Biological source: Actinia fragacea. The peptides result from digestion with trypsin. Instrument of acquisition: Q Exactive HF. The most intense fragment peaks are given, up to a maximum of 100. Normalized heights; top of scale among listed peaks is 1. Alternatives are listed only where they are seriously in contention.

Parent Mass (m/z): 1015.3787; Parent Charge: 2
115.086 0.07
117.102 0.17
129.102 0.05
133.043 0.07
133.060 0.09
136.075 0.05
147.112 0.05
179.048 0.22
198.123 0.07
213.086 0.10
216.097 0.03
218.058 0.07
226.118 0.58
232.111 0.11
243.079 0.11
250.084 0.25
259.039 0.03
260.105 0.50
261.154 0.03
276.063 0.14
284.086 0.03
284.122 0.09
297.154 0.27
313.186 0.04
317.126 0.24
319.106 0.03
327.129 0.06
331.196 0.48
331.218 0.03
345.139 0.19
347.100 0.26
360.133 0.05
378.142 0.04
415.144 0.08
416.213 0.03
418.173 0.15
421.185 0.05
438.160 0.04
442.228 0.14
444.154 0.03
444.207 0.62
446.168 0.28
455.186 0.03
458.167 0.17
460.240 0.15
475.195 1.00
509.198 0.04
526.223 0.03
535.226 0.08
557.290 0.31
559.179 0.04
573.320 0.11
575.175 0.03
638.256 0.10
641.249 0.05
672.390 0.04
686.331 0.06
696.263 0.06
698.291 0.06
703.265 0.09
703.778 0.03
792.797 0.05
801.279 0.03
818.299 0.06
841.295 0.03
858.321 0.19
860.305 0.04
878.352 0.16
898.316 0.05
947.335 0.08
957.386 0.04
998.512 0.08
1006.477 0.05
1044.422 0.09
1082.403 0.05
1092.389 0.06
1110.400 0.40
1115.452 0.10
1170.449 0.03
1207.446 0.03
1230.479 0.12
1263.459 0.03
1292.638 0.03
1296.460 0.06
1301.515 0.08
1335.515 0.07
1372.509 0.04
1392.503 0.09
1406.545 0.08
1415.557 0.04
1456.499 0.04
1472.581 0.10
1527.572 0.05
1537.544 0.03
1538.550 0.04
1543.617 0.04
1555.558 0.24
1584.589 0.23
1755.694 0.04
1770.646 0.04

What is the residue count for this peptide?
Peptide length = 17 residues.

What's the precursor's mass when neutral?
2028.743 Da. Working: subtract the proton mass 1.00728 from the m/z, then multiply by 2.

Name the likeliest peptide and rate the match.
#1 VC(+57.02)GEPDSDC(+57.02)KDEYPQAC(+57.02) (very high, 99%)

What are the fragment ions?
179.048 [y1], 250.084 [y2], 378.142 [y3], 475.195 [y4], 638.256 [y5], 1170.449 [y9], 1372.509 [y11], 1584.589 [y13], 792.797 [y13 2+], 1770.646 [y15], 260.105 [b2], 317.126 [b3], 446.168 [b4], 860.305 [b8], 1263.459 [b11], 1392.503 [b12], 1555.558 [b13], 360.133 [y3-H2O], 458.167 [y4-NH3], 1537.544 [b13-H2O], 818.299 [b14-NH3 2+], 232.111 [a2], 418.173 [a4], 1527.572 [a13], 284.122 [internal GEP], 297.154 [internal PQA], 347.100 [internal C(+57.02)GE], 415.144 [internal PDSD], 444.154 [internal C(+57.02)GEP], 575.175 [internal PDSDC(+57.02)], 703.265 [internal PDSDC(+57.02)K], 133.043 [immonium C(cam)], 136.075 [immonium Y], 1538.550 [b13-H2O M+1]